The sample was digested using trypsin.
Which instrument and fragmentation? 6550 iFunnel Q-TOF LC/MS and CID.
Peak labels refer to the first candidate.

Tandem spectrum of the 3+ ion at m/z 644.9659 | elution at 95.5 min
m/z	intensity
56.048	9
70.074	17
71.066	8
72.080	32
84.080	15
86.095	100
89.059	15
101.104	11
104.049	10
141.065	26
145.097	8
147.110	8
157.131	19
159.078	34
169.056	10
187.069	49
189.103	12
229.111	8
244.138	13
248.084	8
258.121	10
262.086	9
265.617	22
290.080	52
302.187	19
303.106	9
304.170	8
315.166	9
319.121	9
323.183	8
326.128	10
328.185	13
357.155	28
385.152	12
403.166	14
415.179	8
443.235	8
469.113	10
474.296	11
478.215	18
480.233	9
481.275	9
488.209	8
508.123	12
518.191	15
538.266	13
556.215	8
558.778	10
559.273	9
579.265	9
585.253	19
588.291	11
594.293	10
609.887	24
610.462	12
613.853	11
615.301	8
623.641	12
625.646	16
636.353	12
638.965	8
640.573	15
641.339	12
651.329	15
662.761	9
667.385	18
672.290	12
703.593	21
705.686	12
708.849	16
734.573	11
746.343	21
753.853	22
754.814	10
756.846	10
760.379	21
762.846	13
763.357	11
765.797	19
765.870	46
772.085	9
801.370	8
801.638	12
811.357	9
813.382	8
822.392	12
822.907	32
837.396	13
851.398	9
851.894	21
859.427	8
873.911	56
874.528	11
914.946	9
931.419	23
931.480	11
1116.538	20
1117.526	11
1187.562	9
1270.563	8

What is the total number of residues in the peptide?
Its length is 17 residues.

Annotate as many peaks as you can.
147.110 (y1+ +K) | 615.301 (y5+) | 746.343 (y6+ +M) | 859.427 (y7+ +I) | 1116.538 (y9+ +WA) | 558.778 (y9++) | 594.293 (y10++ +A) | 765.870 (y13++ +DDL) | 822.392 (y14++ +L) | 873.911 (y15++ +C) | 931.419 (y16++ +D) | 187.069 (b2+ +AD) | 290.080 (b3+ +C) | 403.166 (b4+ +L) | 518.191 (b5+ +D) | 1187.562 (b11+) | 756.846 (y13-H2O++) | 813.382 (y14-H2O++) | 385.152 (b4-H2O+) | 159.078 (a2+) | 262.086 (a3+) | 638.965 (p-H2O+++) | 415.179 (int. DDLA) | 84.080 (immonium K-NH3) | 86.095 (immonium L/I) | 104.049 (immonium M)

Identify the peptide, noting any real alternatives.
ADCLDDLAWAIMHETTK
Certainty: 99%

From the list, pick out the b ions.
b2, b3, b4, b5 and b11.

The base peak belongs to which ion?
Peak m/z 86.095 -> immonium L/I: the immonium ion of leucine or isoleucine.

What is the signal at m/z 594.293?
The peak at m/z 594.293 is the ion y10++, which here means the last 10 residues (AWAIMHETTK), charge 2+.